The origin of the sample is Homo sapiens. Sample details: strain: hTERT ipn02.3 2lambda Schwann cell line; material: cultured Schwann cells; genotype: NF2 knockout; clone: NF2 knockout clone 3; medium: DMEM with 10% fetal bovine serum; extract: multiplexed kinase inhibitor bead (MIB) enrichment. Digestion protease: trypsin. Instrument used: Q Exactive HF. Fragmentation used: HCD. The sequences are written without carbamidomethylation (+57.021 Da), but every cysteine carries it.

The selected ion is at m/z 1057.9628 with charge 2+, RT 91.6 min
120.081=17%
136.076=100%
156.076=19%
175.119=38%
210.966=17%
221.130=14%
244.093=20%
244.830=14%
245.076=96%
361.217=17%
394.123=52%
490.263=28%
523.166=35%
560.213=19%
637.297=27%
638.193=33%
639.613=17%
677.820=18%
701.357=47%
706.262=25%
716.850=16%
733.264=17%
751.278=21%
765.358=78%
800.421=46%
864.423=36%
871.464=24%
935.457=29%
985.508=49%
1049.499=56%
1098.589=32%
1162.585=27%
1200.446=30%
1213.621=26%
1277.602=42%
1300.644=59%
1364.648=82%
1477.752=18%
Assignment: DEYDDLSDLNAVQM(ox)ESVR (99%)
Calculated monoisotopic mass: 2113.9110 Da
Intensity explained: 82%
Bonds covered: 14 of 17
Protein match: Membrane-associated progesterone receptor component 2 (PGRMC2, O15173)
Taxon: Homo sapiens
Precursor neutral mass: 2113.911 Da
Annotated peaks: 175.119: y1 +R; 361.217: y3 +SV; 490.263: y4 +E; 637.297: y5 +M(ox); 765.358: y6 +Q; 864.423: y7 +V; 935.457: y8 +A; 1049.499: y9 +N; 1162.585: y10 +L; 1277.602: y11 +D; 1364.648: y12 +S; 245.076: b2 +DE; 523.166: b4 +YD; 638.193: b5 +D; 751.278: b6 +L; 701.357: y6-64; 800.421: y7-64; 871.464: y8-64; 985.508: y9-64; 1098.589: y10-64; 1213.621: y11-64; 1300.644: y12-64; 733.264: b6-18; 394.123: internal YDD; 136.076: Y immonium